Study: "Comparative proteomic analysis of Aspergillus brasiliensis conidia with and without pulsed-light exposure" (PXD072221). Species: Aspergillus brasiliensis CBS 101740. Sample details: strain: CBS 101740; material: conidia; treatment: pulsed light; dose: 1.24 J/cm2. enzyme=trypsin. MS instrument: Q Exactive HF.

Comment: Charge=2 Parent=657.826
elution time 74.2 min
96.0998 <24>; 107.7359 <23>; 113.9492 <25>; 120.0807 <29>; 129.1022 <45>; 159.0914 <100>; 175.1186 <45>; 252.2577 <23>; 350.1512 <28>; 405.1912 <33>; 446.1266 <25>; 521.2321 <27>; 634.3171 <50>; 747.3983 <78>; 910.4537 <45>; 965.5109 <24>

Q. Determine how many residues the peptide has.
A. Its length is 11 residues.

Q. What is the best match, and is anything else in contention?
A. FAWYILSSGDR
Confidence in the match: confident

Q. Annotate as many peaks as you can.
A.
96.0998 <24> [?]; 107.7359 <23> [?]; 113.9492 <25> [?]; 120.0807 <29> [immonium F]; 129.1022 <45> [?]; 159.0914 <100> [immonium W]; 175.1186 <45> [y(1)]; 252.2577 <23> [?]; 350.1512 <28> [int WY]; 405.1912 <33> [b(3)]; 446.1266 <25> [?]; 521.2321 <27> [y(5)]; 634.3171 <50> [y(6)]; 747.3983 <78> [y(7)]; 910.4537 <45> [y(8)]; 965.5109 <24> [?]

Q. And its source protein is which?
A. Non-structural maintenance of chromosomes element 4 (ASPBRDRAFT_74502, A0A1L9ULG7), residues 613 to 623.